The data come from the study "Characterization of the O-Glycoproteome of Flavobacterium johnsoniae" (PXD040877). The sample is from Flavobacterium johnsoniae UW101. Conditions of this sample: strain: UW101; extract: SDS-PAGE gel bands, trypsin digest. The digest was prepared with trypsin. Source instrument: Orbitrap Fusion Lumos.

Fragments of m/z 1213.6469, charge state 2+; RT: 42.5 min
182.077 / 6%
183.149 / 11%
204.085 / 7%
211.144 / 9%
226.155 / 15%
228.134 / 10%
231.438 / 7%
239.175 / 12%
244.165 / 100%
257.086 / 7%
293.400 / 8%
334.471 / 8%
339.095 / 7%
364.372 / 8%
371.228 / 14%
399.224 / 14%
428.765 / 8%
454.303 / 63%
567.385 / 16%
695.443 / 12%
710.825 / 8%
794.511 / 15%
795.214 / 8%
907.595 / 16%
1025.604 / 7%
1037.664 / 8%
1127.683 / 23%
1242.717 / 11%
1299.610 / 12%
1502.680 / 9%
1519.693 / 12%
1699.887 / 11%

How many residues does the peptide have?
21 residues in total.

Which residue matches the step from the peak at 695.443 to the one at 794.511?
Gap: 99.068 | Match: valine (V) | Residue mass: 99.068

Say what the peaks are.
244.165 → y2 +PK
454.303 → y4 +PL
567.385 → y5 +L
695.443 → y6 +Q
794.511 → y7 +V
907.595 → y8 +I
1127.683 → y10 +GY
1242.717 → y11 +D
1699.887 → y15
371.228 → b3 +IKE
1299.610 → b11
1519.693 → b13 +GY
226.155 → y2-H2O
1502.680 → b13-NH3
183.149 → internal-LP-CO
211.144 → internal-LP
228.134 → internal-LN

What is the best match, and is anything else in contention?
  IKELNEDDNLDGYIVQLPLPK (99%)

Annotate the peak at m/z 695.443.
The ion y6 accounts for m/z 695.443: the last 6 residues (QLPLPK), charge 1+.

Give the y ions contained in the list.
y2, y4, y5, y6, y7, y8, y10, y11 and y15.

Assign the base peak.
Identity of m/z 244.165: y2 - the last 2 residues (PK), charge 1+.

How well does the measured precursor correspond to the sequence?
theoretical_mz=1213.6443; error=+2.1 ppm.